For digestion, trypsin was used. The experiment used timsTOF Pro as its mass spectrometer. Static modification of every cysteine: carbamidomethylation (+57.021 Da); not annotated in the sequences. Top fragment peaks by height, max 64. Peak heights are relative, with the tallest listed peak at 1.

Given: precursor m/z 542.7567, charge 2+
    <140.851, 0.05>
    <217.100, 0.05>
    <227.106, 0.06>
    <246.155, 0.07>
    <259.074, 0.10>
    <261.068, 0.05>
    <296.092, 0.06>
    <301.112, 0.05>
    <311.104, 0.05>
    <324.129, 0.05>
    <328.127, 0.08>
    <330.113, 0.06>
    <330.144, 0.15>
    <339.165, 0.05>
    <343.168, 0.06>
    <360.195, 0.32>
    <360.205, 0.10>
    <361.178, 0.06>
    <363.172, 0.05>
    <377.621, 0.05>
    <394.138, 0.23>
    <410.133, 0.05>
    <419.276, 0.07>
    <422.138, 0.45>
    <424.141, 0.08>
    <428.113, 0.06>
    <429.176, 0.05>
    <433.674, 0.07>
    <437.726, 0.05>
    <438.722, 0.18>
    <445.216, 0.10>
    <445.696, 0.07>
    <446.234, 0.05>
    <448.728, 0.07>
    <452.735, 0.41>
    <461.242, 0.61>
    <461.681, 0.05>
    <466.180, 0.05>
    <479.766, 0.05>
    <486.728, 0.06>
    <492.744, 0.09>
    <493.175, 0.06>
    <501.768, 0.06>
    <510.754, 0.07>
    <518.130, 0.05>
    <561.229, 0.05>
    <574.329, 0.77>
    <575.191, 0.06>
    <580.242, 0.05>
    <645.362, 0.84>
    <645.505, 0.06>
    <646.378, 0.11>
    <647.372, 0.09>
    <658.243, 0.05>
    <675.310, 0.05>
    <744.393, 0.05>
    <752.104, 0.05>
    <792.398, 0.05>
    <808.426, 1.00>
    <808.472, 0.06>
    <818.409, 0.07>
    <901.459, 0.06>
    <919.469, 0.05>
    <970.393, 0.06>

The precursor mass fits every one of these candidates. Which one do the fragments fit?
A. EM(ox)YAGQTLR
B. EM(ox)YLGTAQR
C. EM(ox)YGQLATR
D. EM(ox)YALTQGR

EM(ox)YALTQGR, labeled D.

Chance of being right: 99%
Annotation: 259.074 -> b2-18, 311.104 -> int M(ox)Y, 343.168 -> y3-17, 360.195 -> y3, 422.138 -> b3-18, 461.242 -> y4, 493.175 -> b4-18, 510.754 -> precursor-64(2+), 574.329 -> y5, 645.362 -> y6, 808.426 -> y7